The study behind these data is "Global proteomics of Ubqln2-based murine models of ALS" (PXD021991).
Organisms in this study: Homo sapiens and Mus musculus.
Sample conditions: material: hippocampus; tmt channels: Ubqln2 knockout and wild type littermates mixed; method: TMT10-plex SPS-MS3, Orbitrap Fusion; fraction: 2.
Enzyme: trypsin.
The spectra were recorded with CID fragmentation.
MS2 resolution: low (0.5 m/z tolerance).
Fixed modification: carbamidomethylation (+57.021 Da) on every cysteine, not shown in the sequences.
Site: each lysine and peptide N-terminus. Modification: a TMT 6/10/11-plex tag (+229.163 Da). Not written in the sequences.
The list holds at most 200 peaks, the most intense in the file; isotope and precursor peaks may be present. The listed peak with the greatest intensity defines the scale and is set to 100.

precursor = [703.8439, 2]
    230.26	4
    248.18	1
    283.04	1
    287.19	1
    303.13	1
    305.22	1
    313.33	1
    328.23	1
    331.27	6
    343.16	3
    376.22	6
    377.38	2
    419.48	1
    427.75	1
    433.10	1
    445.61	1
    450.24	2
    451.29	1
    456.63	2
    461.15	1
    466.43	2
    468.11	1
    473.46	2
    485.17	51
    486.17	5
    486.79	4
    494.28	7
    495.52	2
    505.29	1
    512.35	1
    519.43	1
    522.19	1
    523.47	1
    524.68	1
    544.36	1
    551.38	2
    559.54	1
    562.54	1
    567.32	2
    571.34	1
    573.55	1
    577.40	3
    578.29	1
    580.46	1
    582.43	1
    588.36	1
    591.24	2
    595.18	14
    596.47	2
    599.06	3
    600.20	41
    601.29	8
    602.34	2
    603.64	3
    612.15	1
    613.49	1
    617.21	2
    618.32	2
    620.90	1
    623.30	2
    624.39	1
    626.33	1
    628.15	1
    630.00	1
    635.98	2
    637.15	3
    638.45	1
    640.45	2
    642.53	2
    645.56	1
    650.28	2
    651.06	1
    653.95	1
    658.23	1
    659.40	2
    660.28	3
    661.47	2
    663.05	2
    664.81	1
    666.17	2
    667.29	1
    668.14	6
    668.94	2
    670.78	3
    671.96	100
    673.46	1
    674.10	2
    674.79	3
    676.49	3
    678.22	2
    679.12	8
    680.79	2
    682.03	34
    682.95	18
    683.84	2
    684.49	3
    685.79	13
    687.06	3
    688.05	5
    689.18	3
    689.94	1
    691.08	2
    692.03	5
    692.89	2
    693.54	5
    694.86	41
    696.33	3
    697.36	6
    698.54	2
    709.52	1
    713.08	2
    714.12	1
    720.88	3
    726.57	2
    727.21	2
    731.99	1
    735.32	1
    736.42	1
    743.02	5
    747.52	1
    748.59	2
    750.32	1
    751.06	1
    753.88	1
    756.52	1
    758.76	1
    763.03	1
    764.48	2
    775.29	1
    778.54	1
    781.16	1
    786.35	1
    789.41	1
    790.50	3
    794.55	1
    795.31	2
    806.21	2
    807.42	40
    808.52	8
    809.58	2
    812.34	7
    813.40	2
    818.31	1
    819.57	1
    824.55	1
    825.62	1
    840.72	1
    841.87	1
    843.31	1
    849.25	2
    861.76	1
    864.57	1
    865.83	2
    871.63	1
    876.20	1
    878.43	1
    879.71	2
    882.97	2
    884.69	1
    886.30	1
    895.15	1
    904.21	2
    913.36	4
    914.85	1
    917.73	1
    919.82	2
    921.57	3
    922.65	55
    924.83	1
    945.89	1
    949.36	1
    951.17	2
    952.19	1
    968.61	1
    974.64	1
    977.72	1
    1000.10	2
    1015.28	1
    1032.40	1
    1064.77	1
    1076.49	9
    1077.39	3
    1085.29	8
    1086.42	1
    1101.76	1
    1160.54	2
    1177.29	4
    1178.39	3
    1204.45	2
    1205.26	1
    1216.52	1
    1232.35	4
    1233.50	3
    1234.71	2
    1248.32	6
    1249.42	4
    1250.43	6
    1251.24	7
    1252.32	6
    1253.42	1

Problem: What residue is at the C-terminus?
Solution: R, that is, arginine.

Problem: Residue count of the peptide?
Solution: 9 residues in total.

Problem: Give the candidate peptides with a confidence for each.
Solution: {"TYTPDDYFR": "99%"}

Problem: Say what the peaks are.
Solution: 485.17 y3, 600.20 y4, 812.34 y6, 913.36 y7, 1076.49 y8, 331.27 b1, 494.28 b2, 595.18 b3, 807.42 b5, 922.65 b6, 697.36 y5-H2O, 577.40 b3-H2O, 567.32 a3, 694.86 p-H2O++, 486.17 y3 isotope, 578.29 b3-H2O isotope, 601.29 y4 isotope, 698.54 y5-H2O isotope, 808.52 b5 isotope, 813.40 y6 isotope, 1077.39 y8 isotope

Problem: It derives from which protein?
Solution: Synaptotagmin-17 (Syt17, Q920M7, Mus musculus), residues 143 to 151.

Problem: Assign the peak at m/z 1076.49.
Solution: The ion observed at m/z 1076.49 is y8. It represents the last 8 residues (YTPDDYFR), charge 1+.